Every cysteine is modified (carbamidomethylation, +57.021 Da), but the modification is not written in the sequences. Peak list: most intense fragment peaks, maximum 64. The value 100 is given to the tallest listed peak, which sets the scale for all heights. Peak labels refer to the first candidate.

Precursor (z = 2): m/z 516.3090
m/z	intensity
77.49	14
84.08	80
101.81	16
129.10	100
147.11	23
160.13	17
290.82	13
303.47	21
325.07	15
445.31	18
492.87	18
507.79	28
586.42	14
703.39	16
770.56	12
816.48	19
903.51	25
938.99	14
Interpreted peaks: 147.11 = y1; 445.31 = y4; 703.39 = y6; 816.48 = y7; 903.51 = y8; 129.10 = y1-H2O; 507.79 = prec-NH3++; 84.08 = immonium K-NH3
Likeliest peptide: KSLEEVKAK
P(correct): 99%
Calculated monoisotopic mass: 1030.6023 Da; Precursor error: +1.1 ppm; Cleavages seen: 5 of 8; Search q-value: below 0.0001; Observed mass: 1030.603 Da; Residues whose order the peaks leave open: V6-A8

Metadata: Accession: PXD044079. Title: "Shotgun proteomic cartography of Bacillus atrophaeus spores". The sample derives from Bacillus atrophaeus ATCC 9372. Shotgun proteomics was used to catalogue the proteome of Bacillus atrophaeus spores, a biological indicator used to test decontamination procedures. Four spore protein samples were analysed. Conditions of this sample: strain: ATCC 9372; material: spores; extract: SDS-PAGE single band, trypsin digest. For digestion, trypsin was used. The experiment used Q Exactive HF as its mass spectrometer.